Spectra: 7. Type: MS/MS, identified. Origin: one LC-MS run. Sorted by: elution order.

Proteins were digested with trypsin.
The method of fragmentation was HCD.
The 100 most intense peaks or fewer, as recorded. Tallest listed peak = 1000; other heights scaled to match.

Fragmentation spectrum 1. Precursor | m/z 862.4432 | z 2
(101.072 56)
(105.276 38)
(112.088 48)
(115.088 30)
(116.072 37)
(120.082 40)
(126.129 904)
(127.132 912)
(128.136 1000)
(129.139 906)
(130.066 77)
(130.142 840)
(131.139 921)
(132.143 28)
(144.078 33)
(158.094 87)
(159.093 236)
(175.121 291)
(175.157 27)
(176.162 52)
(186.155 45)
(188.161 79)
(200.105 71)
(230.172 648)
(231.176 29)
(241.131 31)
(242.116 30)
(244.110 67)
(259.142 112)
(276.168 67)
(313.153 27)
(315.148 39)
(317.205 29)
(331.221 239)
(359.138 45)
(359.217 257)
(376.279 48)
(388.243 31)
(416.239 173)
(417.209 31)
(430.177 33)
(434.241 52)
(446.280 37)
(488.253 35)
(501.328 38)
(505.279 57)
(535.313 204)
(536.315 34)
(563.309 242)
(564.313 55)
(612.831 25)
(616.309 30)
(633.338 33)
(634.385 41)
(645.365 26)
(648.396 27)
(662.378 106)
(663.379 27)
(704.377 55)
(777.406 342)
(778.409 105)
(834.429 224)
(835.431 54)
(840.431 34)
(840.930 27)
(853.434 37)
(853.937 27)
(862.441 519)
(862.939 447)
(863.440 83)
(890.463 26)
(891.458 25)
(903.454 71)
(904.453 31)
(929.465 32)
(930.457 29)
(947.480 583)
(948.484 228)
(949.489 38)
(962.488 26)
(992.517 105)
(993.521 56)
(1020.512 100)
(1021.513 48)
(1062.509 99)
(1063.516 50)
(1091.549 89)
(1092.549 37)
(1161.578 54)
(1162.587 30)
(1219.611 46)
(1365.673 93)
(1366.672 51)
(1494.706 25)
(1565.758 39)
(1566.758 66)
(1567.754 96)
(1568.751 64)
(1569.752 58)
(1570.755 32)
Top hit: [+229.1629]-EGFVDGWAQAGTTR (high, 99%)
Chemical formula: C73[13C]4H115N20[15N]O24
Order not fixed by the main ion series: G11-T12
Interpreted peaks:
101.072: immonium Q
112.088: immonium R-NH3
120.082: immonium F
126.129: reporter
127.132: reporter
128.136: reporter
129.139: reporter
130.142: reporter
131.139: reporter
132.143: reporter M+1
158.094: y1-NH3
159.093: immonium W
175.121: y1
200.105: AQ internal
230.172: intact tag
231.176: intact tag M+1
244.110: GW internal
259.142: y2-NH3
276.168: y2
315.148: GWA internal
331.221: a1
359.138: DGW internal
359.217: b1
388.243: a2
416.239: b2
417.209: y4-NH3
430.177: DGWA internal
434.241: y4
488.253: y5-NH3
505.279: y5
535.313: a3
536.315: a3 M+1
563.309: b3
564.313: b3 M+1
616.309: y6-NH3
633.338: y6
634.385: a4
662.378: b4
663.379: b4 M+1
704.377: y7
777.406: b5
778.409: b5 M+1
834.429: b6
835.431: b6 M+1
853.434: precursor-H2O 2+
853.937: precursor-H2O 2+ M+1
862.441: precursor 2+
862.939: precursor 2+ M+1
863.440: precursor 2+ M+2
890.463: y8
929.465: y9-H2O
930.457: y9-NH3
947.480: y9
948.484: y9 M+1
949.489: y9 M+2
992.517: a7
993.521: a7 M+1
1020.512: b7
1021.513: b7 M+1
1062.509: y10
1063.516: y10 M+1
1091.549: b8
1092.549: b8 M+1
1161.578: y11
1162.587: y11 M+1
1219.611: b9
1365.673: y13
1366.672: y13 M+1

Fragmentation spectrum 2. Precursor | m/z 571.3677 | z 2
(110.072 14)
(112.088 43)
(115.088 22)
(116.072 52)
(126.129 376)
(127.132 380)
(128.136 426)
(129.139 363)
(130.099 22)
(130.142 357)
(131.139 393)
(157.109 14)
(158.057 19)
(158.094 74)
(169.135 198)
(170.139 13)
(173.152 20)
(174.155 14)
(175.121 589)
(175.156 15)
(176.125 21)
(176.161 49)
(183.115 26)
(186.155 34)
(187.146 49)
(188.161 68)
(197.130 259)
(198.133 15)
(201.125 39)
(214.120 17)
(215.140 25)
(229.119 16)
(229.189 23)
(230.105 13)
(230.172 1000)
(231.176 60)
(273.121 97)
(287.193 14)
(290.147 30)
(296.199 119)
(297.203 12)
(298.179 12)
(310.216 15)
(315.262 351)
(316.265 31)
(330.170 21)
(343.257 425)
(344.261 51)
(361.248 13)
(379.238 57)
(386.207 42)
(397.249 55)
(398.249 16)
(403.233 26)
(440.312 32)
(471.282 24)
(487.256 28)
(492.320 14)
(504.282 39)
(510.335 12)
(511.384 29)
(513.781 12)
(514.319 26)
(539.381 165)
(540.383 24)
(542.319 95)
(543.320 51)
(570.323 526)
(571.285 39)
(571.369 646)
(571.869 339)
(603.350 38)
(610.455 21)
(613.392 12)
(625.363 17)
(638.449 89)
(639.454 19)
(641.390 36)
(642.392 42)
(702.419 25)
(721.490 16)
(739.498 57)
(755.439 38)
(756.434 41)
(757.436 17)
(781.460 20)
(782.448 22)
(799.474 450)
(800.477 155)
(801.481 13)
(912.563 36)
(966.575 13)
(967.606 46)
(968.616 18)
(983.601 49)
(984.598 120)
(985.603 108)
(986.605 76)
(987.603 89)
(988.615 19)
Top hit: [+229.1629]-LPVVTLDR (high, 99%)
Chemical formula: C49[13C]4H93N12[15N]O14
Order not fixed by the main ion series: none
Interpreted peaks:
112.088: immonium R-NH3
126.129: reporter
127.132: reporter
128.136: reporter
129.139: reporter
130.142: reporter
131.139: reporter
157.109: y1-H2O
158.094: y1-NH3
169.135: PV-CO internal
170.139: PV-CO internal M+1
175.121: y1
176.125: y1 M+1
183.115: VT-H2O internal
187.146: TL-CO internal
197.130: PV internal
198.133: PV internal M+1
201.125: VT internal
215.140: TL internal
229.119: LD internal
230.172: intact tag
231.176: intact tag M+1
273.121: y2-NH3
290.147: y2
296.199: PVV internal
297.203: PVV internal M+1
315.262: a1
316.265: a1 M+1
330.170: TLD internal
343.257: b1
344.261: b1 M+1
386.207: y3-NH3
397.249: PVVT internal
398.249: PVVT internal M+1
403.233: y3
440.312: b2
487.256: y4-NH3
504.282: y4
510.335: PVVTL internal
511.384: a3
539.381: b3
540.383: b3 M+1
571.369: precursor 2+
571.869: precursor 2+ M+1
603.350: y5
610.455: a4
625.363: PVVTLD internal
638.449: b4
639.454: b4 M+1
702.419: y6
721.490: b5-H2O
739.498: b5
781.460: y7-H2O
782.448: y7-NH3
799.474: y7
800.477: y7 M+1
801.481: y7 M+2
967.606: b7
968.616: b7 M+1

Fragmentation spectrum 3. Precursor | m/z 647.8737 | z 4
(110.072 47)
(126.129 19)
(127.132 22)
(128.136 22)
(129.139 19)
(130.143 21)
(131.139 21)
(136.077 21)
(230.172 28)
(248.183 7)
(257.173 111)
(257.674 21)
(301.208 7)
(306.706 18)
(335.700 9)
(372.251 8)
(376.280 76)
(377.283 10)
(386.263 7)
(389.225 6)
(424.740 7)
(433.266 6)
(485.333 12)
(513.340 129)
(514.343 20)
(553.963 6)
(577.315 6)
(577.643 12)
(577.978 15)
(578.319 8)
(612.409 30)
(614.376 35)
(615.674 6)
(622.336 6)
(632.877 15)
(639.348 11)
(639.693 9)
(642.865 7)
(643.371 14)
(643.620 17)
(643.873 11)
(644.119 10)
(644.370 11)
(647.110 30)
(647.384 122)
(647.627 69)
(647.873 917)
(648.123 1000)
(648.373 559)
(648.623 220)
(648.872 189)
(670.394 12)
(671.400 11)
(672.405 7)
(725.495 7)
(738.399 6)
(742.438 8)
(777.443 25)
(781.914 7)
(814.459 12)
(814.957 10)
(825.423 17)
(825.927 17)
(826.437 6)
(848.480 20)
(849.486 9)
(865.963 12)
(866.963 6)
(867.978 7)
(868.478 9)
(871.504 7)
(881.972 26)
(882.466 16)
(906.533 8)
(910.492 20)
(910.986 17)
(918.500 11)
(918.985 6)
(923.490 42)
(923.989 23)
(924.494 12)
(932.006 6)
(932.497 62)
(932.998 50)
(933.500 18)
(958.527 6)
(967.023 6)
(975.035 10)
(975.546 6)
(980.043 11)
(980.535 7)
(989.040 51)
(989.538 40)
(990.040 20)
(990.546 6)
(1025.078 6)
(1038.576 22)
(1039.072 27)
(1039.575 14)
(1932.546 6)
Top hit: [+229.1629]-AAIEYAITNDRDSLTLVHK[+229.1629] (high, 99%)
Chemical formula: C109[13C]8H192N28[15N]2O35
Order not fixed by the main ion series: T8-D10, R11-D12
Interpreted peaks:
110.072: immonium H
126.129: reporter
127.132: reporter
128.136: reporter
129.139: reporter
130.143: reporter
131.139: reporter
136.077: immonium Y
230.172: intact tag
257.173: y2 2+
257.674: y2 2+ M+1
301.208: b1
306.706: y3 2+
372.251: b2
376.280: y1
377.283: y1 M+1
433.266: y9 3+
485.333: b3
513.340: y2
514.343: y2 M+1
612.409: y3
614.376: b4
643.371: precursor-H2O 4+
643.620: precursor-NH3 4+
643.873: precursor-NH3 4+ M+1
644.119: precursor-NH3 4+ M+2
644.370: precursor-NH3 4+ M+3
647.873: precursor 4+
648.123: precursor 4+ M+1
648.373: precursor 4+ M+2
648.623: precursor 4+ M+3
725.495: y4
738.399: b18 3+
777.443: b5
781.914: b12 2+
814.459: y12 2+
814.957: y12 2+ M+1
825.423: b13 2+
825.927: b13 2+ M+1
848.480: b6
849.486: b6 M+1
881.972: b14 2+
882.466: b14 2+ M+1
906.533: y14 2+
923.490: b15-H2O 2+
923.989: b15-H2O 2+ M+1
924.494: b15-H2O 2+ M+2
932.497: b15 2+
932.998: b15 2+ M+1
933.500: b15 2+ M+2
980.043: b16-H2O 2+
989.040: b16 2+
989.538: b16 2+ M+1
990.040: b16 2+ M+2
990.546: b16 2+ M+3
1038.576: b17 2+
1039.072: b17 2+ M+1
1039.575: b17 2+ M+2

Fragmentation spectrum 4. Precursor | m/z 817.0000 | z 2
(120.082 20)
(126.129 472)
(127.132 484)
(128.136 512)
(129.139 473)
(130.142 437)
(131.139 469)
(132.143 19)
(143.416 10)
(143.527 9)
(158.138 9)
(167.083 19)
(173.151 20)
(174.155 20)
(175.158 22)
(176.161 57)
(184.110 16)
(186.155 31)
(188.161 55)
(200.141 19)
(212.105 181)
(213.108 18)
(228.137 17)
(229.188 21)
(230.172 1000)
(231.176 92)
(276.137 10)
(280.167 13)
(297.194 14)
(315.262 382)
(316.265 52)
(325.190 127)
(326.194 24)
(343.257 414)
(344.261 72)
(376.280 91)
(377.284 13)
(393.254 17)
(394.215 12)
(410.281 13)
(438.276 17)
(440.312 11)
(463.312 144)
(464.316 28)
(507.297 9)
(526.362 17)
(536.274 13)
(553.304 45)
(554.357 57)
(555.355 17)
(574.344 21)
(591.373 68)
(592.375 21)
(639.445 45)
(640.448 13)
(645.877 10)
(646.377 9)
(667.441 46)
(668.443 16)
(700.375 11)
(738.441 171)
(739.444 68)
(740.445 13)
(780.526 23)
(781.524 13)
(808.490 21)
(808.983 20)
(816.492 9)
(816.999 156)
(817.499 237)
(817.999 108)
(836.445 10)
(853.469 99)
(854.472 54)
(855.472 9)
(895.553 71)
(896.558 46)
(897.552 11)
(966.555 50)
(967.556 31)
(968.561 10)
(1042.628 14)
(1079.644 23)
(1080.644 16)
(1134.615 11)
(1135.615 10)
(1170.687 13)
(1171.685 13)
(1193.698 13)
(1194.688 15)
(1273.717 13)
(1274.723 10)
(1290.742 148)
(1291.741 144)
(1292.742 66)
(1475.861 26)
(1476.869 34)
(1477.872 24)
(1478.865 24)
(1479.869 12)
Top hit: [+229.1629]-LPNLLDFQSK[+229.1629] (high, 99%)
Chemical formula: C70[13C]8H127N15[15N]2O20
Order not fixed by the main ion series: none
Interpreted peaks:
120.082: immonium F
126.129: reporter
127.132: reporter
128.136: reporter
129.139: reporter
130.142: reporter
131.139: reporter
132.143: reporter M+1
184.110: PN-CO internal
200.141: NL-CO internal
212.105: PN internal
213.108: PN internal M+1
228.137: NL internal
230.172: intact tag
231.176: intact tag M+1
276.137: FQ internal
315.262: a1
316.265: a1 M+1
325.190: PNL internal
326.194: PNL internal M+1
343.257: b1
344.261: b1 M+1
376.280: y1
377.284: y1 M+1
438.276: PNLL internal
440.312: b2
463.312: y2
464.316: y2 M+1
526.362: a3
553.304: PNLLD internal
554.357: b3
555.355: b3 M+1
574.344: y3-NH3
591.373: y3
592.375: y3 M+1
639.445: a4
640.448: a4 M+1
645.877: y9 2+
646.377: y9 2+ M+1
667.441: b4
668.443: b4 M+1
700.375: PNLLDF internal
738.441: y4
739.444: y4 M+1
740.445: y4 M+2
780.526: b5
781.524: b5 M+1
808.490: precursor-NH3 2+
816.999: precursor 2+
817.499: precursor 2+ M+1
817.999: precursor 2+ M+2
836.445: y5-NH3
853.469: y5
854.472: y5 M+1
855.472: y5 M+2
895.553: b6
896.558: b6 M+1
966.555: y6
967.556: y6 M+1
968.561: y6 M+2
1042.628: b7
1079.644: y7
1080.644: y7 M+1
1170.687: b8
1171.685: b8 M+1
1273.717: y9-NH3
1274.723: y9-NH3 M+1
1290.742: y9
1291.741: y9 M+1
1292.742: y9 M+2

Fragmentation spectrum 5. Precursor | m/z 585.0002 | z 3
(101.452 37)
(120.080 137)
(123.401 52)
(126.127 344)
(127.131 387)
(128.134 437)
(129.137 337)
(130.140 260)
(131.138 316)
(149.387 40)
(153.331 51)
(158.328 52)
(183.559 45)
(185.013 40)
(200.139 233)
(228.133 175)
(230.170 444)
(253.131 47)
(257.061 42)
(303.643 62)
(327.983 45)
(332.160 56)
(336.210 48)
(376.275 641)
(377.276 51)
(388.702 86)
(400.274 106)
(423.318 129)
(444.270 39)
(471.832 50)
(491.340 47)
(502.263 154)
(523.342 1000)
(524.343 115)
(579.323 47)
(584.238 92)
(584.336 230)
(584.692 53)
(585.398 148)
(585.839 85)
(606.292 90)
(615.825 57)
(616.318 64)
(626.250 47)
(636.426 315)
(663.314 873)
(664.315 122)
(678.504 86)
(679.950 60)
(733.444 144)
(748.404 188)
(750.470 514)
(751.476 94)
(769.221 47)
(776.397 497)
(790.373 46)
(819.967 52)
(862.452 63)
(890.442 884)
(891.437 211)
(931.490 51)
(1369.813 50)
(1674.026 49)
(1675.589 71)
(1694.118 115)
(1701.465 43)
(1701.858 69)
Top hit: [+229.1629]-GLC[+45.9877]GGLNINLFK[+229.1629] (fairly high, 90%)
Interpreted peaks:
120.080: immonium F
126.127: reporter
127.131: reporter
128.134: reporter
129.137: reporter
130.140: reporter
131.138: reporter
200.139: LN-CO internal
228.133: LN internal
230.170: intact tag
376.275: y1
377.276: y1 M+1
400.274: b2
523.342: y2
524.343: y2 M+1
579.323: precursor-NH3 3+
606.292: b4
636.426: y3
663.314: b5
664.315: b5 M+1
733.444: y4-NH3
748.404: a6
750.470: y4
751.476: y4 M+1
776.397: b6
890.442: b7

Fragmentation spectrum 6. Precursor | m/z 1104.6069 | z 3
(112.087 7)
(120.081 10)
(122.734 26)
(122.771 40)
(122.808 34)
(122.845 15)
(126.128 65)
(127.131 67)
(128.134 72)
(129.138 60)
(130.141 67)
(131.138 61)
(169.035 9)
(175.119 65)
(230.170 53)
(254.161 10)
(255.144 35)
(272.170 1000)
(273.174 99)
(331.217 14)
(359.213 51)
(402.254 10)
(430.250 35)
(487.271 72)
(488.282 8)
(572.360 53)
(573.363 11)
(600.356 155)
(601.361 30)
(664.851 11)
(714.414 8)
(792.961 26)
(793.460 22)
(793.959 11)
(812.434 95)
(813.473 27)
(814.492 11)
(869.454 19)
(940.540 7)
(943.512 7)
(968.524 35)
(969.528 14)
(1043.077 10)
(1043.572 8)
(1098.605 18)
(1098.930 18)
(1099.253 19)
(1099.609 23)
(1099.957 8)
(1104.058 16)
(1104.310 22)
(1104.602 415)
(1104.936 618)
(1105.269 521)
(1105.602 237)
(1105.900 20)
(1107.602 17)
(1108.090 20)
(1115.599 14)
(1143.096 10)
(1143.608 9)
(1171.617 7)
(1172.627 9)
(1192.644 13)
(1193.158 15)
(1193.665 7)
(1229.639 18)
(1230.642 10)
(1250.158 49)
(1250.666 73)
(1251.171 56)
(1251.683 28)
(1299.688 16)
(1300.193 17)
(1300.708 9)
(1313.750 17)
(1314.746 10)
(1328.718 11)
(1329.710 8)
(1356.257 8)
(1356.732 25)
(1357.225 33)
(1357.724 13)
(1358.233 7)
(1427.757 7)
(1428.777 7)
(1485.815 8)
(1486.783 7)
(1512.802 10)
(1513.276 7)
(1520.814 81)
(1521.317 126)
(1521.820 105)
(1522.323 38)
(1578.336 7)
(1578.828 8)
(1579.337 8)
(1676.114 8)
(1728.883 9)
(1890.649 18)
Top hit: [+229.1629]-EAGLPDGVFNVVQGDK[+229.1629]EAVDVLLTDPR (high, 99%)
Chemical formula: C141[13C]8H241N35[15N]2O47
Order not fixed by the main ion series: P5-D6, V11-D15, A18-V19, L22-D25
Interpreted peaks:
112.087: immonium R-NH3
120.081: immonium F
126.128: reporter
127.131: reporter
128.134: reporter
129.138: reporter
130.141: reporter
131.138: reporter
175.119: y1
230.170: intact tag
254.161: y2-H2O
255.144: y2-NH3
272.170: y2
273.174: y2 M+1
331.217: a1
359.213: b1
402.254: a2
430.250: b2
487.271: b3
572.360: a4
573.363: a4 M+1
600.356: b4
601.361: b4 M+1
714.414: y6
792.961: y12 2+
793.460: y12 2+ M+1
793.959: y12 2+ M+2
812.434: b6
869.454: b7
968.524: b8
969.528: b8 M+1
1043.077: b16 2+
1043.572: b16 2+ M+1
1098.605: y10
1099.609: y10 M+1
1104.602: precursor 3+
1104.936: precursor 3+ M+1
1105.269: precursor 3+ M+2
1105.602: precursor 3+ M+3
1107.602: b17 2+
1115.599: b9
1192.644: b19 2+
1229.639: b10
1230.642: b10 M+1
1250.158: b20 2+
1250.666: b20 2+ M+1
1251.171: b20 2+ M+2
1251.683: b20 2+ M+3
1299.688: b21 2+
1300.193: b21 2+ M+1
1356.732: y23 2+
1357.225: y23 2+ M+1
1357.724: y23 2+ M+2
1358.233: y23 2+ M+3
1520.814: b25 2+
1521.317: b25 2+ M+1
1521.820: b25 2+ M+2
1522.323: b25 2+ M+3

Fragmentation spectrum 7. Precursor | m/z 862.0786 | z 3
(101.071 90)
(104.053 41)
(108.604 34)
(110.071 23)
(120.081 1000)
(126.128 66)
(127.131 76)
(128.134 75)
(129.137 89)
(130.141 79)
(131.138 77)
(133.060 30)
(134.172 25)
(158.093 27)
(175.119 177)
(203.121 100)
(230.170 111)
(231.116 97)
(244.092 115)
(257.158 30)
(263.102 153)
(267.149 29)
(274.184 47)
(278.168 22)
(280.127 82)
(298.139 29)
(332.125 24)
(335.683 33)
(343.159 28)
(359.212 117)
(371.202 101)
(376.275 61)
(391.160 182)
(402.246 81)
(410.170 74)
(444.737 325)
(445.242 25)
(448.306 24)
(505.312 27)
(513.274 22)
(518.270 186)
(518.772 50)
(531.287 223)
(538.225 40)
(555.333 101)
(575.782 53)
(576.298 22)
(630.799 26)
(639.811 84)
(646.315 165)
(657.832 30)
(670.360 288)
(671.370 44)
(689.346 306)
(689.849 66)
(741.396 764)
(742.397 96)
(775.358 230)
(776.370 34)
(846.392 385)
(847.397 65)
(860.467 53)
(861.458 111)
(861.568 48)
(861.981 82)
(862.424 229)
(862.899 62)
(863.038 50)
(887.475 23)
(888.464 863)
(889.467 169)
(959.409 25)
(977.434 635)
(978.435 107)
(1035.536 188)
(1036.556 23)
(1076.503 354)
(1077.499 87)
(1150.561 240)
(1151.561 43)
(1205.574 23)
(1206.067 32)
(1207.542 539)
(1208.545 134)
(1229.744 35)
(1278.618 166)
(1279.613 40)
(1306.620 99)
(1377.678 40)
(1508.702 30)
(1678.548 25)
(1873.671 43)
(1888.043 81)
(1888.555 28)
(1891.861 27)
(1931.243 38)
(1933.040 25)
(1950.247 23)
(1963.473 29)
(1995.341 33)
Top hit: [+229.1629]-EPVDAFFDQVMVMAEDEQVR (fairly high, 90%)
Chemical formula: C110[13C]4H175N26[15N]O37S2
Order not fixed by the main ion series: P2-V3
Interpreted peaks:
101.071: immonium Q
104.053: immonium M
120.081: immonium F
126.128: reporter
127.131: reporter
128.134: reporter
129.137: reporter
130.141: reporter
131.138: reporter
158.093: y1-NH3
175.119: y1
203.121: VM-CO internal
230.170: intact tag
231.116: VM internal
244.092: DQ internal
257.158: y2-NH3
263.102: FD internal
274.184: y2
332.125: MAE internal
343.159: DQV internal
359.212: b1
391.160: FDQ internal
402.246: y3
410.170: FFD internal
513.274: y4-H2O
531.287: y4
538.225: FFDQ internal
555.333: b3
646.315: y5
670.360: b4
741.396: b5
742.397: b5 M+1
775.358: y6
846.392: y7
847.397: y7 M+1
860.467: a6
888.464: b6
889.467: b6 M+1
977.434: y8
978.435: y8 M+1
1035.536: b7
1076.503: y9
1077.499: y9 M+1
1150.561: b8
1151.561: b8 M+1
1207.542: y10
1208.545: y10 M+1
1278.618: b9
1279.613: b9 M+1
1306.620: y11
1377.678: b10